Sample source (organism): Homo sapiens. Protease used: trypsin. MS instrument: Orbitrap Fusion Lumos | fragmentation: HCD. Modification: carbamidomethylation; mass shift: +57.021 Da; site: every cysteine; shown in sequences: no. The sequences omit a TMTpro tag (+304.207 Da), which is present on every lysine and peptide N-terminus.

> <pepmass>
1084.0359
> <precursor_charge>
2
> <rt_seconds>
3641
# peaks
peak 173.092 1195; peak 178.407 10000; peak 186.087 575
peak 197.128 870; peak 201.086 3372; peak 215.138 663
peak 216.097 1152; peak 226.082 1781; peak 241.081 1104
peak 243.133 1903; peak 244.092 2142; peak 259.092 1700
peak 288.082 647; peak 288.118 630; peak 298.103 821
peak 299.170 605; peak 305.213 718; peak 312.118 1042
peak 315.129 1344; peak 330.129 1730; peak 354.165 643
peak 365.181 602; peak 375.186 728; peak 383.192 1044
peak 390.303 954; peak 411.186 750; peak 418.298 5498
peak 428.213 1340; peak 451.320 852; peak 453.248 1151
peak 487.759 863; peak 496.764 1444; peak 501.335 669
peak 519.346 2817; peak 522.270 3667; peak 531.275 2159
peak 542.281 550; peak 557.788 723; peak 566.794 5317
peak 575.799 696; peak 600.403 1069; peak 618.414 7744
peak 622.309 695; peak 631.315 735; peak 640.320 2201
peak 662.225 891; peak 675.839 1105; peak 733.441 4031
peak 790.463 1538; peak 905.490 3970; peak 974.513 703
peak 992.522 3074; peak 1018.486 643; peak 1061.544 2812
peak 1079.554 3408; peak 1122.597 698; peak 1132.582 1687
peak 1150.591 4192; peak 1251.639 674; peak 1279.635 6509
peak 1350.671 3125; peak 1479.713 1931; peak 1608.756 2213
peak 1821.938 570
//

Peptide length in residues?
18 residues.

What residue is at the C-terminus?
L/I (leucine or isoleucine).

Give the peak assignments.
mz,ion
375.186,y3 +NEI
418.298,b1 +I
519.346,b2 +T
618.414,b3 +V
733.441,b4 +N[+0.9840]
790.463,b5 +G
905.490,b6 +D
992.522,b7 +S
1079.554,b8 +S
1150.591,b9 +A
1279.635,b10 +E
1350.671,b11 +A
1479.713,b12 +E
1608.756,b13 +E
243.133,y2-H2O
428.213,y4-H2O
542.281,y5-NH3
501.335,b2-H2O
600.403,b3-H2O
974.513,b7-H2O
1061.544,b8-H2O
1132.582,b9-H2O
390.303,a1
1122.597,a9
1251.639,a10
173.092,int(AE-CO)
186.087,int(AN)
201.086,int(AE)
216.097,int(NE-CO)
226.082,int(NE-H2O)
241.081,int(EE-H2O)
244.092,int(NE)
259.092,int(EE)
288.082,int(N[+0.9840]GD)
288.118,int(SAE)
299.170,int(LAN)
312.118,int(EAE-H2O)
315.129,int(ANE)
330.129,int(EAE)
305.213,whole tag

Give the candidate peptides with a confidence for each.
ITVN[+0.9840]GDSSAEAEELANEI (99%)